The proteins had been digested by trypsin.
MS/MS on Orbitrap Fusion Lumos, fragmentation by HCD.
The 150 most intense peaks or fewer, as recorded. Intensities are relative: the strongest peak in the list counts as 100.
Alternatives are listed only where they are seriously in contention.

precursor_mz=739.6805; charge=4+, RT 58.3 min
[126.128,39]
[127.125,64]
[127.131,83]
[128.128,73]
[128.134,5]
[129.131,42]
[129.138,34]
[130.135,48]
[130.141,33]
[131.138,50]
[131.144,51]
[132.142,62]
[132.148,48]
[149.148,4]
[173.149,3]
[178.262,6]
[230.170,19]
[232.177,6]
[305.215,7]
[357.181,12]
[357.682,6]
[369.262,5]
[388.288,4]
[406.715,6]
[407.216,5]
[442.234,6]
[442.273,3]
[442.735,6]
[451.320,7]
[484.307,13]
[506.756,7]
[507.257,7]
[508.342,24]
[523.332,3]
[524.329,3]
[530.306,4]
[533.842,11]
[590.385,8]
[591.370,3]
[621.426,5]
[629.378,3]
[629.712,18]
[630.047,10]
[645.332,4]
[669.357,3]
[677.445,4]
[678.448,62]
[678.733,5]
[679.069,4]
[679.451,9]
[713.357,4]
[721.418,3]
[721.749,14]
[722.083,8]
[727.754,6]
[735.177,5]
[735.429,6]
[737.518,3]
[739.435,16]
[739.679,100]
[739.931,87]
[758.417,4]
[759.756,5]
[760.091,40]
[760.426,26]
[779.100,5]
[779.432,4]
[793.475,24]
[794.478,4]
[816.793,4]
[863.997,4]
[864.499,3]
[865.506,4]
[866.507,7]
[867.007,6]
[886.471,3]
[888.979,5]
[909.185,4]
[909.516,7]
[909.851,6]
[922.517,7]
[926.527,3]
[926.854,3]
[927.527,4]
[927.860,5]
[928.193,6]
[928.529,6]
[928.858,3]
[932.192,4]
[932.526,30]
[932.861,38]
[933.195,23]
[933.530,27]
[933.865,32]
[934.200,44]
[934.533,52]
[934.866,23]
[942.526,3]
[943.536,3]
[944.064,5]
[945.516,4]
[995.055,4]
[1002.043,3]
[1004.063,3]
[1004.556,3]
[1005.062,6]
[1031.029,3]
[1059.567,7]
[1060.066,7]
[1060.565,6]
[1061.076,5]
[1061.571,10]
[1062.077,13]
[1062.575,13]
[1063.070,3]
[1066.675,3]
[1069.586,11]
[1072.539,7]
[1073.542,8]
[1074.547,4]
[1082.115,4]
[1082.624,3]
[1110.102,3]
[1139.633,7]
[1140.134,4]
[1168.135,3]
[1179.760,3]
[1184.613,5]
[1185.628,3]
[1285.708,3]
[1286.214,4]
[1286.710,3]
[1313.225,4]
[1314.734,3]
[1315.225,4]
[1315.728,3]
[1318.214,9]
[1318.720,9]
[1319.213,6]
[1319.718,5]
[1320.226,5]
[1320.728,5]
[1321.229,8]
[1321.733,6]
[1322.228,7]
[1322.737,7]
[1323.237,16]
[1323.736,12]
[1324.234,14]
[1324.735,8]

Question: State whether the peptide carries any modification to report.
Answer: Yes. Modification entry: a TMTpro tag on the N-terminus, a TMTpro tag on K1, carbamidomethylation on C6, a TMTpro tag on K7 and a TMTpro tag on K15.

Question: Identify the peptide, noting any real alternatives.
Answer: [TMTpro]-K[TMTpro]TEVLC[Carbamidomethyl]K[TMTpro]DFEDGIGK[TMTpro]
Confidence in the match: 0.99
Not ruled out: none

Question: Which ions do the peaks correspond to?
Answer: y(1)+ (451.320) | y(2)+ (508.342) | y(3)+ (621.426) | y(4)+ (678.448) | y(5)+ (793.475) | y(6)+ (922.517) | y(7)+ (1069.586) | y(8)+ (1184.613) | y(10)++ (888.979) | y(11)++ (945.516) | y(12)++ (995.055) | y(13)++ (1059.567) | y(14)++ (1110.102) | b(1)+ (737.518) | b(1)++ (369.262) | b(3)++ (484.307) | b(4)+ (1066.675) | b(4)++ (533.842) | b(5)+ (1179.760) | b(5)++ (590.385) | b(7)+++ (591.370) | b(8)++ (944.064) | b(8)+++ (629.712) | b(9)+++ (678.733) | b(10)++ (1082.115) | b(10)+++ (721.749) | b(11)++ (1139.633) | b(11)+++ (760.091) | b(12)++ (1168.135) | b(12)+++ (779.100) | b(13)+++ (816.793) | precursor-H2O++++ (735.177) | precursor-NH3++++ (735.429) | precursor++++ (739.679) | whole tag (305.215) | reporter ion (126.128) | reporter ion (127.125) | reporter ion (127.131) | reporter ion (128.128) | reporter ion (128.134) | reporter ion (129.131) | reporter ion (129.138) | reporter ion (130.135) | reporter ion (130.141) | reporter ion (131.138) | reporter ion (131.144) | reporter ion (132.142) | reporter ion (132.148) | b(8)+++ isotope (630.047) | b(9)+++ isotope (679.069) | y(4)+ isotope (679.451) | b(10)+++ isotope (722.083) | precursor++++ isotope (739.931) | b(11)+++ isotope (760.426) | b(12)+++ isotope (779.432) | y(5)+ isotope (794.478) | y(13)++ isotope (1060.066) | y(13)++ 2nd isotope (1060.565) | y(13)++ 3rd isotope (1061.076) | b(10)++ isotope (1082.624) | b(11)++ isotope (1140.134)

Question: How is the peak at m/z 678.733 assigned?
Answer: It is b(9)+++ at m/z 678.733: the first 9 residues (KTEVLCKDF), charge 3+.

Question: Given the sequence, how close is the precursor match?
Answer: The error is +1.2 ppm relative to the theoretical m/z of 739.6796.